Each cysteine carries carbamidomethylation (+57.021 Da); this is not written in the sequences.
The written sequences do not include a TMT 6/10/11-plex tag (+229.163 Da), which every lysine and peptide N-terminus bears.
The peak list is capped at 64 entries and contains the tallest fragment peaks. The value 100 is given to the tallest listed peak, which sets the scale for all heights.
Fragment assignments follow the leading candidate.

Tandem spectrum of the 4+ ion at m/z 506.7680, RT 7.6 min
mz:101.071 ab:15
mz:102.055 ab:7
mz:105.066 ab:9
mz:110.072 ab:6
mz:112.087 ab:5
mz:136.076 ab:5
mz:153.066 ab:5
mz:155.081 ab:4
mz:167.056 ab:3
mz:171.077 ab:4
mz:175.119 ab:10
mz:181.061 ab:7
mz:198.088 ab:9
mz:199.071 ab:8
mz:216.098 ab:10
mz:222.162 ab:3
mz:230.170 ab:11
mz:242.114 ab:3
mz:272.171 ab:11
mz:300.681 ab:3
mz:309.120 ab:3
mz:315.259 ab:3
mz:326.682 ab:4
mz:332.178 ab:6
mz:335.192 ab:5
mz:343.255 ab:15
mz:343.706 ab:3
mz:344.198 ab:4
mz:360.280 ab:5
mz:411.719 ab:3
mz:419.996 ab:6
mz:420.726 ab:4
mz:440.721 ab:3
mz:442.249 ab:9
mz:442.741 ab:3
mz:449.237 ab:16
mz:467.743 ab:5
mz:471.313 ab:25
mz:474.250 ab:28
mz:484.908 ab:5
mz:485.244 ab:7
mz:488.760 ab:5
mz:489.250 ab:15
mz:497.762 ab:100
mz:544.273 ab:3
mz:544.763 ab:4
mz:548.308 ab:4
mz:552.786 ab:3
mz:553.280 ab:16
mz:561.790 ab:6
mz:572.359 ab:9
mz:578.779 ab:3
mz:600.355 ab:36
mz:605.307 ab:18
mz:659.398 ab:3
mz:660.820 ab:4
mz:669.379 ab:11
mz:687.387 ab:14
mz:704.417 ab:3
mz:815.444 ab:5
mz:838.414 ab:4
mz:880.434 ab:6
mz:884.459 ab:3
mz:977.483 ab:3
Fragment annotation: Imm-Q = 101.071; Imm-E = 102.055; Imm-H = 110.072; Imm-R-NH3 = 112.087; internal PG = 155.081; y1 = 175.119; internal SQ-H2O = 198.088; internal SQ = 216.098; intact tag = 230.170; internal PGS = 242.114; y2 = 272.171; a1 = 315.259; y5²⁺ = 326.682; y9³⁺ = 332.178; b1 = 343.255; y7-H2O²⁺ = 411.719; y7²⁺ = 420.726; y8-NH3²⁺ = 440.721; y8²⁺ = 449.237; b2 = 471.313; y9-H2O²⁺ = 488.760; y9-NH3²⁺ = 489.250; y9²⁺ = 497.762; y4-NH3 = 548.308; y10-H2O²⁺ = 552.786; y10-NH3²⁺ = 553.280; y10²⁺ = 561.790; a3 = 572.359; b3 = 600.355; y11²⁺ = 605.307; y12-NH3²⁺ = 660.820; b4-H2O = 669.379; b4 = 687.387; b5 = 815.444; y8-NH3 = 880.434; b6-H2O = 884.459; y9-NH3 = 977.483
Leading candidate: LQESQSQPGSTSHRPR
Posterior probability: 99%
Could also be: none found
PTMs: only the fixed ones; Calculated monoisotopic mass: 2023.0398 Da; Explained intensity: 74%; Cleavages seen: 12 of 15; Protein's organism: Gallus gallus

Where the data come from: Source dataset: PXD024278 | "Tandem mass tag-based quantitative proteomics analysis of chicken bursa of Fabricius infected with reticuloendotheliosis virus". Sample from Gallus gallus. Conditions of this sample: strain: specific-pathogen-free chicken; material: bursa of Fabricius; fraction: 8. The peptides result from digestion with trypsin. Mass spectrometer: Q Exactive Plus. Fragmentation method: HCD.